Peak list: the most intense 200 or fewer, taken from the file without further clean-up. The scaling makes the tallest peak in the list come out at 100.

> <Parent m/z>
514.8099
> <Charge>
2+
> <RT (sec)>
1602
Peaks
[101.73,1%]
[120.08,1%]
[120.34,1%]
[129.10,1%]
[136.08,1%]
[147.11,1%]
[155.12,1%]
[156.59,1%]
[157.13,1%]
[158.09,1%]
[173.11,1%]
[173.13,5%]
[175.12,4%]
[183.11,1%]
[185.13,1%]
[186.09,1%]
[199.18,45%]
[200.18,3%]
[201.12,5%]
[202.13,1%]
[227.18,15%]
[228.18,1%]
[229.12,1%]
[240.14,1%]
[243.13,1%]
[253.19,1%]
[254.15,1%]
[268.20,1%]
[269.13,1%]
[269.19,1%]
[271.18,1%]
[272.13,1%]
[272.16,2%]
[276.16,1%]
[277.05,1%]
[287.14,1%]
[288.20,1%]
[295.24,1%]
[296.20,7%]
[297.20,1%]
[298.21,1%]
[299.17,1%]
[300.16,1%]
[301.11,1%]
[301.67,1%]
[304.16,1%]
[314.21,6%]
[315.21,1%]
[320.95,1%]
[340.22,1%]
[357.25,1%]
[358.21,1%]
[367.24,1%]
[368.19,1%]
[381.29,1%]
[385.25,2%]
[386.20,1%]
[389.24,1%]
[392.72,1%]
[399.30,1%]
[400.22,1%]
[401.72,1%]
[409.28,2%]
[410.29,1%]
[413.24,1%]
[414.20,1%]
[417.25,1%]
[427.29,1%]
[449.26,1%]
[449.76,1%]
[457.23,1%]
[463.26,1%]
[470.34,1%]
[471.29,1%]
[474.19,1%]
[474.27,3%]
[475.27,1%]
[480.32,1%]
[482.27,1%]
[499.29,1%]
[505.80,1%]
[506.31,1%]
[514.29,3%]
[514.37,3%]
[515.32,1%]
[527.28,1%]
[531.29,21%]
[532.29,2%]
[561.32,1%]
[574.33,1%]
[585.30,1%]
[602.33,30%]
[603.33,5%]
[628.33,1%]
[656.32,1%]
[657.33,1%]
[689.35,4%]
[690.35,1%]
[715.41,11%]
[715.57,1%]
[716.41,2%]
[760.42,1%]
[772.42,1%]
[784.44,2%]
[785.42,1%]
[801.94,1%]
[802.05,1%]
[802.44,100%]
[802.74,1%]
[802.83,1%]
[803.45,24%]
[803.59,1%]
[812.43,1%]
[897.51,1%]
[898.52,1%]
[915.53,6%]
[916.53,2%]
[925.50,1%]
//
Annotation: 802.44 y8, 199.18 a2, 602.33 y6, 803.45 y8 isotope, 531.29 y5, 227.18 b2, 715.41 y7, 296.20 b3-H2O, 314.21 b3, 915.53 y9, 603.33 y6 isotope, 173.13 int IS-CO, 201.12 int IS, 175.12 y1, 200.18 a2 isotope, 474.27 y4, 532.29 y5 isotope, 716.41 y7 isotope, 385.25 int ISLA, 272.16 int SLA, 916.53 y9 isotope, 784.44 y8-H2O, 409.28 b4-H2O, 785.42 y8-NH3, 228.18 b2 isotope, 505.80 prec-H2O²⁺, 287.14 y2-NH3, 185.13 int LA, 399.30 a4, 315.21 b3 isotope, 304.16 y2, 585.30 y6-NH3, 449.26 y9-H2O²⁺, 506.31 prec-H2O²⁺ isotope, 427.29 b4, 417.25 y3, 358.21 y7²⁺, 297.20 b3-H2O isotope, 299.17 int LAGG, 157.13 int LA-CO, 392.72 y8-H2O²⁺, 183.11 int IS-H2O, 400.22 y3-NH3, 480.32 b5-H2O, 410.29 b4-H2O isotope, 300.16 int GIE, 254.15 int SLA-H2O, 475.27 y4 isotope, 158.09 y1-NH3, 401.72 y8²⁺, 243.13 int IE, 301.67 y6²⁺, 449.76 y9-H2O²⁺ isotope, 202.13 int IS isotope, 186.09 int AGG
Potential peptides:
* LISLAGGIER [firm]
Modified residues: none; Chemical formula: C45H81N13O14; Calculated mass: 1027.6026 Da; Mass error: +2.6 ppm; Bond coverage: 9 of 9; From protein: RNA 2'-O-methyl modification protein (NOP5/NOP56) (MMP0596, Q6LZM8)

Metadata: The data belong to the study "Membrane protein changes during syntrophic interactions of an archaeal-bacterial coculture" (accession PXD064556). The study covers Nitratidesulfovibrio vulgaris str. Hildenborough and Methanococcus maripaludis S2. Recorded for this sample: treatment: monoculture; material: whole cells; medium: CCMA medium, anaerobic, 37 °C; time: stationary phase. The peptides result from digestion with trypsin. The instrument was Orbitrap Exploris 480, and the fragmentation method was HCD.